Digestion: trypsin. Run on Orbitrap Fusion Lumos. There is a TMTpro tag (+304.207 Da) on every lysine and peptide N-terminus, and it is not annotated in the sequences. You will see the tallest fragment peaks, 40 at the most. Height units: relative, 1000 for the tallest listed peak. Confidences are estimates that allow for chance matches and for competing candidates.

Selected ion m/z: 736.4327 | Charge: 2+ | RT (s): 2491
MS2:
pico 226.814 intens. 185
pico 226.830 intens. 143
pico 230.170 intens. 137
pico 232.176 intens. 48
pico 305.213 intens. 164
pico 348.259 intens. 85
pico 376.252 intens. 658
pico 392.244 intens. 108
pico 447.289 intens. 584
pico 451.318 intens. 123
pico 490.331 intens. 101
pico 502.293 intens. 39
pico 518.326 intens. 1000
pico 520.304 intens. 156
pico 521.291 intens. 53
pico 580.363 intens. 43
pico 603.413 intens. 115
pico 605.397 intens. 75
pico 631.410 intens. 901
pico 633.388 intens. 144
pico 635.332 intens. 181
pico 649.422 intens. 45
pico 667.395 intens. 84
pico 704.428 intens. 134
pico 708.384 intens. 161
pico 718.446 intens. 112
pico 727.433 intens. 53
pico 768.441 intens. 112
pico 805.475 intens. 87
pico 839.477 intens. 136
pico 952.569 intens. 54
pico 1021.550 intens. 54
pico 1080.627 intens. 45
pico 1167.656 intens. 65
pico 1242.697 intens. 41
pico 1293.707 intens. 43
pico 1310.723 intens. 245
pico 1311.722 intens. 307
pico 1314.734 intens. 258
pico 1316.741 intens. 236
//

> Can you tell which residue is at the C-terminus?
K, lysine.

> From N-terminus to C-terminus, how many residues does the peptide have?
The peptide has 8 residues.

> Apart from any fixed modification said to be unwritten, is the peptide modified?
Yes (deamidation on Q7).

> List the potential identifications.
SQIATSQ[Deamidated]K (secure)

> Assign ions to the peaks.
305.21 tag ion | 392.24 b(1) | 451.32 y(1) | 502.29 b(2)-H2O | 520.30 b(2) | 580.36 y(2) | 605.40 a(3) | 633.39 b(3) | 667.40 y(3) | 704.43 b(4) | 727.43 precursor-H2O^2 | 768.44 y(4) | 805.48 b(5) | 839.48 y(5) | 952.57 y(6) | 1021.55 b(7) | 1080.63 y(7)

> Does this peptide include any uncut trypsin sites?
None present.

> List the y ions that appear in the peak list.
y1, y2, y3, y4, y5, y6 and y7.